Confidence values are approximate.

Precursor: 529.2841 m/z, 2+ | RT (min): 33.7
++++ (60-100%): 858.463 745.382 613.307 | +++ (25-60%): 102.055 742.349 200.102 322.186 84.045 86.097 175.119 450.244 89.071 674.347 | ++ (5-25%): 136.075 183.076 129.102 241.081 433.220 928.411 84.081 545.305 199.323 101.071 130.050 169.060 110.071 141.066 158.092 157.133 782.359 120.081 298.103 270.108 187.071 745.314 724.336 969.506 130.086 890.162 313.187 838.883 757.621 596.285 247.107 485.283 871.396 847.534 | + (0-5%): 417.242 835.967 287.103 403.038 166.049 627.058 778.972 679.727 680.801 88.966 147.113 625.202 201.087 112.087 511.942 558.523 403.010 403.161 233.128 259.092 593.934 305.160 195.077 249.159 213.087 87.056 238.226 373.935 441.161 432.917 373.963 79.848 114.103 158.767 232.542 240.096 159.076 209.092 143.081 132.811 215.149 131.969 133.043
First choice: AQLAEQLER
Assignment confidence: secure
Elemental formula: C44H76N14O16
Precursor mass error: -2.6 ppm
Explained intensity: 43%
Bond coverage: 6 of 8
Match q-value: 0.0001
From protein: Trichohyalin (A0A5K4FGZ9)
Residues: 318-326
Taxon: Schistosoma mansoni
Measured neutral mass: 1056.554 Da
Fragment ions: 84.045 = immonium E-H2O, 86.097 = immonium L/I, 101.071 = immonium Q, 102.055 = immonium E, 112.087 = immonium R-NH3, 158.092 = y1-NH3, 175.119 = y1, 183.076 = b2-NH3, 200.102 = b2, 313.187 = b3, 417.242 = y3, 545.305 = y4, 674.347 = y5, 745.382 = y6, 858.463 = y7, 969.506 = y8-NH3
Likely interfering peptide: EGEEYQFR/2 at m/z 529.23, with 187.071 = b2, 322.186 = y2, 450.244 = y3, 613.307 = y4, 742.349 = y5, 871.396 = y6, 928.411 = y7

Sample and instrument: Species of origin: Schistosoma mansoni. Experimental condition: material: esophageal fragment of adult worm; time: adult, 45 days after mouse infection. Proteins were digested with trypsin. Spectra were acquired on Q Exactive HF.